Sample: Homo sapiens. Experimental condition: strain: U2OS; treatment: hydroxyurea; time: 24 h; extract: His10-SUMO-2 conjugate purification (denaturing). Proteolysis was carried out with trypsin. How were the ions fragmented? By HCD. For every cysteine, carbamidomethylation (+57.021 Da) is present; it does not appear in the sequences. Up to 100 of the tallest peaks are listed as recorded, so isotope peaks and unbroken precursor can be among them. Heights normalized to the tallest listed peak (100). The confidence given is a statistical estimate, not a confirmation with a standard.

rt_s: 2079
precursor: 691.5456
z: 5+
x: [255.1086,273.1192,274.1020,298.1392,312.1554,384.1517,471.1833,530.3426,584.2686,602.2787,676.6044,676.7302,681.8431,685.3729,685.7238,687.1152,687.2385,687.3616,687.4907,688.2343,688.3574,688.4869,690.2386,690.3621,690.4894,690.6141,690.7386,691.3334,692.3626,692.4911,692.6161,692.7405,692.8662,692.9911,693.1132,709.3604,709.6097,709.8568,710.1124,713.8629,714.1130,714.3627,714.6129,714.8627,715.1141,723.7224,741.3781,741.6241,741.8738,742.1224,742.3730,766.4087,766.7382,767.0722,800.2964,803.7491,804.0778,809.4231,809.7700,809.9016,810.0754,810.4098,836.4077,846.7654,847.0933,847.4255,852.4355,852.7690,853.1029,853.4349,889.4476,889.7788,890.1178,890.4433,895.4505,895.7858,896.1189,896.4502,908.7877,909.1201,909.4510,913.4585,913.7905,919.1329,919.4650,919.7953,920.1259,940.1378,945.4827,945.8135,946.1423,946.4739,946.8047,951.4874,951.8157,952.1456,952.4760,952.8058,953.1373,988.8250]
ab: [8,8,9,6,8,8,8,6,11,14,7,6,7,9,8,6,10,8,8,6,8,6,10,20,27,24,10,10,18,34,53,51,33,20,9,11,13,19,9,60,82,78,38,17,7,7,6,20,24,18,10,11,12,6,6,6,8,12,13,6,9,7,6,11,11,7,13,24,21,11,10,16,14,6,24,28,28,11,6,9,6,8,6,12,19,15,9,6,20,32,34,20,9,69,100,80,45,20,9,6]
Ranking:
1. LSEGSQPAEEEEDQETPSRNLRVRADRNLK (90%)
Modified residues: none; Molecular formula: C140H233N47O55; Precursor mass error: +1.0 ppm; Taxon: Homo sapiens
Peak identities:
mz,ion
255.1086,internal GSQ-H2O
273.1192,internal GSQ
274.1020,internal SEG
298.1392,internal PAE
312.1554,b3-H2O
530.3426,y4
584.2686,b6-H2O
602.2787,b6
766.4087,y19+++
766.7382,y19+++ 13C
767.0722,y19+++ 13C2
809.4231,y20+++
852.4355,y21+++
852.7690,y21+++ 13C
853.1029,y21+++ 13C2
853.4349,y21+++ 13C3
895.4505,y22+++
895.7858,y22+++ 13C
896.1189,y22+++ 13C2
896.4502,y22+++ 13C3
919.1329,y23+++
919.4650,y23+++ 13C
919.7953,y23+++ 13C2
920.1259,y23+++ 13C3
951.4874,y24+++
951.8157,y24+++ 13C
952.1456,y24+++ 13C2
952.4760,y24+++ 13C3